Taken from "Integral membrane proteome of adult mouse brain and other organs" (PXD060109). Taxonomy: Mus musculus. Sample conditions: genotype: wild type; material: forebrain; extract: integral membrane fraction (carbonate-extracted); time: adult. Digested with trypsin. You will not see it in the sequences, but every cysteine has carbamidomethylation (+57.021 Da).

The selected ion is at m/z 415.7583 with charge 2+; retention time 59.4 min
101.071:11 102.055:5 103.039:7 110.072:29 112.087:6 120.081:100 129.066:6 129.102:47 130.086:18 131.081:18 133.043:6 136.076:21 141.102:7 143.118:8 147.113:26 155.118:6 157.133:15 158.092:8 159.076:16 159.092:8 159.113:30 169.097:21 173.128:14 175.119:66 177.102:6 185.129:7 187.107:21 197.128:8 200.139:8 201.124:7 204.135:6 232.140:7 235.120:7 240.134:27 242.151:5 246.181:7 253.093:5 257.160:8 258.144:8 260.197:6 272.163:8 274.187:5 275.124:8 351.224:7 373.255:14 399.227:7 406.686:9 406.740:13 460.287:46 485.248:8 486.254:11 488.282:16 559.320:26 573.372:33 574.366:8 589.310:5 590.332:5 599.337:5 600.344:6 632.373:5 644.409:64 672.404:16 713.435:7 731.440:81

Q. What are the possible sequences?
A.
  VSALSVVR 99%

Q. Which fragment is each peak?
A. 112.09 (imm(R-NH3)), 131.08 (int SA-CO), 157.13 (int AL-CO), 158.09 (y_1-NH3), 159.08 (int SA), 159.11 (a_2), 169.10 (b_2-H2O), 173.13 (int LS-CO), 175.12 (y_1), 185.13 (int AL), 187.11 (b_2), 201.12 (int LS), 240.13 (b_3-H2O), 257.16 (y_2-NH3), 258.14 (b_3), 274.19 (y_2), 373.26 (y_3), 460.29 (y_4), 573.37 (y_5), 644.41 (y_6), 713.44 (y_7-H2O), 731.44 (y_7)

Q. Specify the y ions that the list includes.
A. y1, y2, y3, y4, y5, y6 and y7.

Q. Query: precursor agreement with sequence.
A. -0.1 ppm, based on a calculated m/z of 415.7584.

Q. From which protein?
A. Electrogenic aspartate/glutamate antiporter SLC25A13, mitochondrial (Slc25a13, Q9QXX4), residues 469 to 476.